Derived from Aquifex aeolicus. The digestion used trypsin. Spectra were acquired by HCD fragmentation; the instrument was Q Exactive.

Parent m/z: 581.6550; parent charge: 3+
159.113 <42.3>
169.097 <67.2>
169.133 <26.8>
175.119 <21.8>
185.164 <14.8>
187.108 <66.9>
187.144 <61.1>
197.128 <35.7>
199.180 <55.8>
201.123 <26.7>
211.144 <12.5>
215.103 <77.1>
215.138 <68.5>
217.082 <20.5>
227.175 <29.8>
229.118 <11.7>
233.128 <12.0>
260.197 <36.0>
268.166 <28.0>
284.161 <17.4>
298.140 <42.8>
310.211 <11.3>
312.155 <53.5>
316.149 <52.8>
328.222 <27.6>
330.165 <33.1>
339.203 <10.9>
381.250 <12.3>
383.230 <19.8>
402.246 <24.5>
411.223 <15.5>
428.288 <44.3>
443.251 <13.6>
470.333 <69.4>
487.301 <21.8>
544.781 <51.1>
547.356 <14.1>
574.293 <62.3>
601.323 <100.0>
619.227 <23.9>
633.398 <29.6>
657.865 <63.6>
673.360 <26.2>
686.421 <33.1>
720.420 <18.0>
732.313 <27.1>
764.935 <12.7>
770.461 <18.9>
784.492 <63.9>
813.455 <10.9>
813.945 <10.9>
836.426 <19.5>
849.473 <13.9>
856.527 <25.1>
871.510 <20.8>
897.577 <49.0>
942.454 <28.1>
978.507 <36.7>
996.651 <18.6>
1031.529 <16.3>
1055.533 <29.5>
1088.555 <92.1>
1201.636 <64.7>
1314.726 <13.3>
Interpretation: VDTLILGC(+57.02)THYPLLK (prob. 0.99)
Molecular formula: C80H131N19O22S
Precursor error: -0.3 ppm
Backbone bonds with an ion: 12 of 14
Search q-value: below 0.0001
From protein: Glutamate racemase (murI, O66662)
Protein's organism: Aquifex aeolicus
Residues the ladder does not order: V1-D2, L14-K15
Marked peaks: 187.108 = a2, 187.144 = y3++, 197.128 = internal TL-H2O, 199.180 = internal LI-CO, 211.144 = internal PL, 215.103 = b2, 215.138 = internal TL, 217.082 = internal DT, 227.175 = internal LI, 260.197 = y2, 298.140 = b3-H2O, 310.211 = internal TLI-H2O, 312.155 = internal DTL-H2O, 316.149 = b3, 328.222 = internal TLI, 330.165 = internal DTL, 411.223 = b4-H2O, 443.251 = internal DTLI, 470.333 = y4, 544.781 = y9++, 601.323 = y10++, 633.398 = y5, 657.865 = y11++, 764.935 = y13++, 770.461 = y6, 871.510 = y7, 1031.529 = y8, 1088.555 = y9, 1201.636 = y10, 1314.726 = y11